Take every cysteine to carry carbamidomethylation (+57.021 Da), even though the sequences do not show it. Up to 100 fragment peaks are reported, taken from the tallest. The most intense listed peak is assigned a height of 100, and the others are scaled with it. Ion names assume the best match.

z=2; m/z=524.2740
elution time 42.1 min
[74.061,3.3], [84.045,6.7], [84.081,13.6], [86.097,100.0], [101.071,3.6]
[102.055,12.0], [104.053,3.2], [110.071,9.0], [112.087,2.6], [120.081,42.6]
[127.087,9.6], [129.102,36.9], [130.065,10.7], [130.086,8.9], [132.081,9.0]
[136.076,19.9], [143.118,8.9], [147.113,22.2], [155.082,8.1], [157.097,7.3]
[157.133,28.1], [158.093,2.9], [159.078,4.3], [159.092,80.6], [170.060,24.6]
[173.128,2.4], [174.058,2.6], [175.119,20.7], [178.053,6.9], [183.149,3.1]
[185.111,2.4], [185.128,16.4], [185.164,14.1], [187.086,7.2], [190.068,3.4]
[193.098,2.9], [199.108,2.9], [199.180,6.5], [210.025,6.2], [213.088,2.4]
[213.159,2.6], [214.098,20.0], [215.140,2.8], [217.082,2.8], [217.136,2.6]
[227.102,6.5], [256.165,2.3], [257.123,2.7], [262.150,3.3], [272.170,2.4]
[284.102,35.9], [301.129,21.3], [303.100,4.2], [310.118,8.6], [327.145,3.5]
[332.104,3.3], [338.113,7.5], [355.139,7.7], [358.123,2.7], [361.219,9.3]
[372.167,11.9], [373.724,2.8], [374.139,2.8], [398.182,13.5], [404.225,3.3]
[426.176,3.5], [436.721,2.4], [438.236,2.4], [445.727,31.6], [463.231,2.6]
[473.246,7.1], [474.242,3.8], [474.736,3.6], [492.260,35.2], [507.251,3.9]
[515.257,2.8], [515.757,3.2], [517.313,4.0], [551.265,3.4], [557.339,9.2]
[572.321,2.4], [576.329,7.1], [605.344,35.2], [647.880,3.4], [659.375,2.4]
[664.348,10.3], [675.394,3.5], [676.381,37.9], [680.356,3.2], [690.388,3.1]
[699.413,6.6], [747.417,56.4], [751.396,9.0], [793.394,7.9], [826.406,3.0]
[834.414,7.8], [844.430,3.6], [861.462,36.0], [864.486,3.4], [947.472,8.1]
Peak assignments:
175.119,y1
262.150,y2
361.219,y3
492.260,y4
605.344,y5
676.381,y6
747.417,y7
861.462,y8
301.129,b2
372.167,b3
158.093,y1-17
844.430,y8-17
284.102,b2-17
355.139,b3-17
426.176,b4-17
515.757,prec-17^2+
157.133,int(AI-28)
185.128,int(AI)
256.165,int(AAI)
257.123,int(NAA)
86.097,immonium L/I
104.053,immonium M
112.087,immonium R-17
159.092,immonium W
First choice: WNAAIMVSR
Est. probability: 0.99
Formula: C46H74N14O12S | Error: +0.3 ppm | Share of listed intensity explained: 49% | Protein: Pyruvate dehydrogenase E1 component (aceE, Q0RFQ0) | Location: 101-109 | Measured neutral mass: 1046.533 Da

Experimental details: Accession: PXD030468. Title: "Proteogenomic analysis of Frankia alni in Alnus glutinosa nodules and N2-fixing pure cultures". The biological material was derived from Frankia alni. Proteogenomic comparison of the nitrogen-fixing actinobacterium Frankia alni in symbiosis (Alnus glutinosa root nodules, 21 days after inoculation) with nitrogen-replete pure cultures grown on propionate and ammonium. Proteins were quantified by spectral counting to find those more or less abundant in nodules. Sample details: strain: ACN14a. Enzymatic digestion was performed using trypsin. MS used: Q Exactive HF.